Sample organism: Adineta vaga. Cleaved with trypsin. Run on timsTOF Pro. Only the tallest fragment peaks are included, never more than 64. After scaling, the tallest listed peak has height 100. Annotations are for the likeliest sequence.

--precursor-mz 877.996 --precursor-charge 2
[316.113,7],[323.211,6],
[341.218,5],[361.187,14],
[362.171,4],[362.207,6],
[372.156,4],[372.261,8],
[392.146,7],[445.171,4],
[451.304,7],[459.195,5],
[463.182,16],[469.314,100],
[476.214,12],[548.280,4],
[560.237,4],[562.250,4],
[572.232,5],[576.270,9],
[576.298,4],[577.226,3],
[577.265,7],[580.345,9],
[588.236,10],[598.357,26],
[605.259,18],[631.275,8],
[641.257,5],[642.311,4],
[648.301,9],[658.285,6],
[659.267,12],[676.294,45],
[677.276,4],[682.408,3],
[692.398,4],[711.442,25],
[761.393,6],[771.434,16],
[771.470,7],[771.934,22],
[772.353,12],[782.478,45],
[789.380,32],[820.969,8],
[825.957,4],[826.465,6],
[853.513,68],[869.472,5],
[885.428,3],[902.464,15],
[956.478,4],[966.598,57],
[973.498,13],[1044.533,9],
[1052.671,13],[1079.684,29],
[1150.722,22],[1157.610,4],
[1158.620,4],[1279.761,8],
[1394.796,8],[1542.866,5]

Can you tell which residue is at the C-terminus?
Lysine, symbol K.

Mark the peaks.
{"372.261": "y3 +PKK", "469.314": "y4 +P", "598.357": "y5 +E", "711.442": "y6 +L", "782.478": "y7 +A", "853.513": "y8 +A", "966.598": "y9 +L", "1079.684": "y10 +I", "1150.722": "y11 +A", "1279.761": "y12 +E", "1394.796": "y13 +D", "771.434": "y14 2+ +F", "820.969": "y15 2+ +V", "361.187": "b3 +NVF", "476.214": "b4 +D", "605.259": "b5 +E", "676.294": "b6 +A", "789.380": "b7 +I", "902.464": "b8 +L", "973.498": "b9 +A", "1044.533": "b10 +A", "451.304": "y4-H2O", "580.345": "y5-H2O", "588.236": "b5-NH3", "658.285": "b6-H2O", "659.267": "b6-NH3", "772.353": "b7-NH3", "885.428": "b8-NH3", "956.478": "b9-NH3", "577.265": "a5", "648.301": "a6", "869.472": "prec-NH3 2+", "316.113": "internal DEA", "323.211": "internal PPK", "362.171": "internal VFD", "392.146": "internal FDE", "463.182": "internal FDEA", "771.934": "y14 2+ 13C"}

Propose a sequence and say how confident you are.
1. NVFDEAILAALEPPKK: 0.99

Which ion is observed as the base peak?
m/z 469.314 = y4; the last 4 residues (PPKK), charge 1+.

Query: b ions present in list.
b3, b4, b5, b6, b7, b8, b9 and b10.

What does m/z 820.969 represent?
The peak at m/z 820.969 belongs to y15 2+, i.e. the last 15 residues (VFDEAILAALEPPKK), charge 2+.

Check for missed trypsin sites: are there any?
The chain stayed uncut after K15, which makes 1.